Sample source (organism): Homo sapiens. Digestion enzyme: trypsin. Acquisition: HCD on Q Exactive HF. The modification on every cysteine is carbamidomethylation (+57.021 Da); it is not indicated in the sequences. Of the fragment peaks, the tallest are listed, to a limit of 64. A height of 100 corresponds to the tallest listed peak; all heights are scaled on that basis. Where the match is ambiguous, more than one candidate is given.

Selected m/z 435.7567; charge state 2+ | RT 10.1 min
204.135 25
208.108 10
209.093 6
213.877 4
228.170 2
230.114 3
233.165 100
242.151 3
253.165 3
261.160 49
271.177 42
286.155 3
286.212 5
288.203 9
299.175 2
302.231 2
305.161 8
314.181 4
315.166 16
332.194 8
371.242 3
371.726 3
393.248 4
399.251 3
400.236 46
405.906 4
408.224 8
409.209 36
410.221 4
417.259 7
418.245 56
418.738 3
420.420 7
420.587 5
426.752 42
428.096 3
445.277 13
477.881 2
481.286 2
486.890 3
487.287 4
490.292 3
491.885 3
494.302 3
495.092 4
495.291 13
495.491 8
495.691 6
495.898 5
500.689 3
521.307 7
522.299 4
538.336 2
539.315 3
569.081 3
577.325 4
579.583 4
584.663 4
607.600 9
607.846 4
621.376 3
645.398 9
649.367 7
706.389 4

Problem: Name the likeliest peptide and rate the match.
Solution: QPK(lac)LQGK
Match confidence: 90%
Close rivals: none in contention

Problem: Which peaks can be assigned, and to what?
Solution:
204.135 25 y(2)
208.108 10 b(2)-H2O
209.093 6 b(2)-NH3
213.877 4 ?
228.170 2 ?
230.114 3 ?
233.165 100 ?
242.151 3 ?
253.165 3 ?
261.160 49 b(4)-H2O²⁺
271.177 42 ?
286.155 3 ?
286.212 5 ?
288.203 9 ?
299.175 2 ?
302.231 2 ?
305.161 8 ?
314.181 4 y(3)-H2O
315.166 16 y(3)-NH3
332.194 8 y(3)
371.242 3 ?
371.726 3 y(6)²⁺
393.248 4 ?
399.251 3 ?
400.236 46 ?
405.906 4 ?
408.224 8 b(3)-H2O
409.209 36 b(3)-NH3
410.221 4 ?
417.259 7 ?
418.245 56 ?
418.738 3 ?
420.420 7 ?
420.587 5 ?
426.752 42 prec-H2O²⁺
428.096 3 ?
445.277 13 y(4)
477.881 2 ?
481.286 2 ?
486.890 3 ?
487.287 4 ?
490.292 3 ?
491.885 3 ?
494.302 3 ?
495.092 4 ?
495.291 13 ?
495.491 8 ?
495.691 6 ?
495.898 5 ?
500.689 3 ?
521.307 7 b(4)-H2O
522.299 4 ?
538.336 2 ?
539.315 3 b(4)
569.081 3 ?
577.325 4 ?
579.583 4 ?
584.663 4 ?
607.600 9 ?
607.846 4 ?
621.376 3 ?
645.398 9 y(5)
649.367 7 b(5)-H2O
706.389 4 b(6)-H2O

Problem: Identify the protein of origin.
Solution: RNA cytosine C(5)-methyltransferase NSUN2 (NSUN2, Q08J23), residues 439 to 445.

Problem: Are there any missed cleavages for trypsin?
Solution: No, none.